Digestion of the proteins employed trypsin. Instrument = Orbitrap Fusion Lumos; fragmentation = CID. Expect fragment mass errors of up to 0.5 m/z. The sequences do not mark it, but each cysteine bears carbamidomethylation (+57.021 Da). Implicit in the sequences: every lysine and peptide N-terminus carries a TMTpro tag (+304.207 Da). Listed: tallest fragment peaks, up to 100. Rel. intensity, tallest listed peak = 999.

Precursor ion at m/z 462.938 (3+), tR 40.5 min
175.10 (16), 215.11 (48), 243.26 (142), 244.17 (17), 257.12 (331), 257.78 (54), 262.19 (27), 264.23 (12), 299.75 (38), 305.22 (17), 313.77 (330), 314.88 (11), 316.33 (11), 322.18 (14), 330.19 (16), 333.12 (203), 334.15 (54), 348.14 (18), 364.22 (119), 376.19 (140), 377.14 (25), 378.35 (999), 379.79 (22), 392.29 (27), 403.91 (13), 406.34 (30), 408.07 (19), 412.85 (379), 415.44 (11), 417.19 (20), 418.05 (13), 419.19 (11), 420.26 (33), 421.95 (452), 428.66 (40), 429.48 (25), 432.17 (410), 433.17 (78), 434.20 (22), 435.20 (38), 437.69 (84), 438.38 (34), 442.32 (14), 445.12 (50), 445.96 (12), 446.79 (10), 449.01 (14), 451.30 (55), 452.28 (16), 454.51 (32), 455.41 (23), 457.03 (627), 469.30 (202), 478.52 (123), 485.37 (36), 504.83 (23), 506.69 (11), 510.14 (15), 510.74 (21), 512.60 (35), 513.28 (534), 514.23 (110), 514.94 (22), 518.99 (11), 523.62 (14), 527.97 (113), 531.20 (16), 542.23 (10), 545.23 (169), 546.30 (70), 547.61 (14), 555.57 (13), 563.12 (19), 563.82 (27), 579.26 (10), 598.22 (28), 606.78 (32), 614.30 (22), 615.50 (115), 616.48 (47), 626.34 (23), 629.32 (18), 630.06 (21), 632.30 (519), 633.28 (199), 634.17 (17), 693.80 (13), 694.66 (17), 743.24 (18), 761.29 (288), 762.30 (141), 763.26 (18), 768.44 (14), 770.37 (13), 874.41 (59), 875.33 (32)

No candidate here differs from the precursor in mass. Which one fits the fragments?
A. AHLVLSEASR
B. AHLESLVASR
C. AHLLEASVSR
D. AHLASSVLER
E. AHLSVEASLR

Option B, AHLESLVASR. Ion types: b and y; matched: 16 for A, 22 for B, 16 for C, 15 for D and 13 for E.

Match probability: 0.99
Marked peaks: b2²⁺ at 257.12, y2 at 262.19, b3²⁺ at 313.77, y3 at 333.12, b1 at 376.19, b1+i at 377.14, b4²⁺ at 378.35, b5-H2O²⁺ at 412.85, b5²⁺ at 421.95, y4 at 432.17, y4+i at 433.17, y8²⁺ at 437.69, p-H2O³⁺ at 457.03, b6-H2O²⁺ at 469.30, b6²⁺ at 478.52, b2 at 513.28, b2+i at 514.23, b7²⁺ at 527.97, y5 at 545.23, y5+i at 546.30, b9²⁺ at 606.78, y6-H2O at 614.30, b3 at 626.34, y6 at 632.30, y6+i at 633.28, y7 at 761.29, y7+i at 762.30, y8 at 874.41, y8+i at 875.33